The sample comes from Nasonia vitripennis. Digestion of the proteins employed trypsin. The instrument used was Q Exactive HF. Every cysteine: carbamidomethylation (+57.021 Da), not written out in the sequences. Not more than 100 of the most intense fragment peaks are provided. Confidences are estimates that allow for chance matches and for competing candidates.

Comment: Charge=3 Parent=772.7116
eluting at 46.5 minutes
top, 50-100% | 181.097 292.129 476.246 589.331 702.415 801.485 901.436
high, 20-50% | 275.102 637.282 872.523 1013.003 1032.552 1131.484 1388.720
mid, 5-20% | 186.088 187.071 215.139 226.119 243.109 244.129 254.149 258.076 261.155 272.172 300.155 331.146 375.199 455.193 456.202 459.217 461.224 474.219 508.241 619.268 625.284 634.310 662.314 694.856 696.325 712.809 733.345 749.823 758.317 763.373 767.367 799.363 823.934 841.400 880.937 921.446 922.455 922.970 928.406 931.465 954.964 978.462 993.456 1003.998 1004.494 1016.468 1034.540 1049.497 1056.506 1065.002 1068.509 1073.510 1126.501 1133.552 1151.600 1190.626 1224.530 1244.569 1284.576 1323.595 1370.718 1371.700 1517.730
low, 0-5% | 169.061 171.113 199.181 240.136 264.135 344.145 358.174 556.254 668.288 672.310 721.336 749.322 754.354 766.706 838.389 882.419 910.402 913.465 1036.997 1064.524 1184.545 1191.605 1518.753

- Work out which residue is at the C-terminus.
  The residue is lysine (K).

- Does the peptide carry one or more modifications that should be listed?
  Negative.

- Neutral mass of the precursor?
  Taking the proton mass 1.00728 off the m/z and then multiplying by 3 gives 2315.113 Da.

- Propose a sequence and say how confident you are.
  YQYTDKEPTGTCAVLITNGGK
Probability: 0.99

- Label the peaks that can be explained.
  292.129 is b2, 702.415 is y7, 589.331 is y6, 476.246 is y5, 801.485 is y8, 1388.720 is y14, 1013.003 is y19++, 872.523 is y9, 275.102 is b2-NH3, 1032.552 is y10, 1004.494 is y19-NH3++, 928.406 is b7, 375.199 is y4, 931.465 is y18++, 261.155 is y3, 1190.626 is y12, 1003.998 is y19-H2O++, 455.193 is b3, 508.241 is internal YTDK, 244.129 is y3-NH3, 215.139 is internal IT, 1371.700 is y14-NH3, 1126.501 is b9, 799.363 is b6, 474.219 is internal TDKE, 1284.576 is b11, 459.217 is y5-NH3, 1068.509 is y20-NH3++, 1370.718 is y14-H2O, 331.146 is internal CAV, 171.113 is internal AV, 358.174 is y4-NH3, 749.322 is b13-H2O++, 766.706 is parent-H2O+++, 910.402 is b7-H2O, 264.135 is a2

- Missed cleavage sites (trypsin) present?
  1, after K6.

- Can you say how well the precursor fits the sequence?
  Taking 772.7107 as the calculated m/z, the error equals +1.1 ppm.